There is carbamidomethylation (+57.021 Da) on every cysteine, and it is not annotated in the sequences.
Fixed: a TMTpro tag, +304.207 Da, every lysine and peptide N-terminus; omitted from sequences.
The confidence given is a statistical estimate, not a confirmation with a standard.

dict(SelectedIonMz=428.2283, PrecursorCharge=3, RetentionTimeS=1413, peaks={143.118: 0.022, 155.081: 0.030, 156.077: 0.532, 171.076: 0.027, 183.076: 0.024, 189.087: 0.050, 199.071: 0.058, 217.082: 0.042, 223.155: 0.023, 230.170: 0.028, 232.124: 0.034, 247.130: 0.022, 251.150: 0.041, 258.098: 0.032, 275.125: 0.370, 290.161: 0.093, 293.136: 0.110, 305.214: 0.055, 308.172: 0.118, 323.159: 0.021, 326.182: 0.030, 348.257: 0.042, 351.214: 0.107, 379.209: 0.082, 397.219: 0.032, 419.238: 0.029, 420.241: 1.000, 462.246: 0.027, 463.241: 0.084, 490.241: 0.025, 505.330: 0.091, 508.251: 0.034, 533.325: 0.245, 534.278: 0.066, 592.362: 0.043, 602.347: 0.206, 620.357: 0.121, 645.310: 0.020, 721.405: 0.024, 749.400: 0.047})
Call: DLSEAGLHH
Estimated confidence: 99%
Error: -0.6 ppm | Intensity explained: 85% | Organism: Rattus norvegicus | Observed mass: 1281.663 Da
Fragment annotation: 156.077 = y1, 189.087 = internal SE-28, 199.071 = internal SE-18, 217.082 = internal SE, 223.155 = internal LH-28, 232.124 = y4^2, 251.150 = internal LH, 275.125 = y2-18, 293.136 = y2, 305.214 = cleaved tag, 308.172 = internal GLH, 323.159 = y6-18^2, 379.209 = internal AGLH, 420.241 = b1, 463.241 = y4, 505.330 = a2, 533.325 = b2, 534.278 = y5, 592.362 = a3, 602.347 = b3-18, 620.357 = b3, 645.310 = y6-18, 721.405 = a4, 749.400 = b4

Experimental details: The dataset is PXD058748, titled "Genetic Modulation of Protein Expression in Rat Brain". The sample is from Rattus norvegicus. Conditions of this sample: material: whole brain. enzyme=trypsin. The peptide ions were fragmented by HCD; the mass spectrometer was Orbitrap Fusion.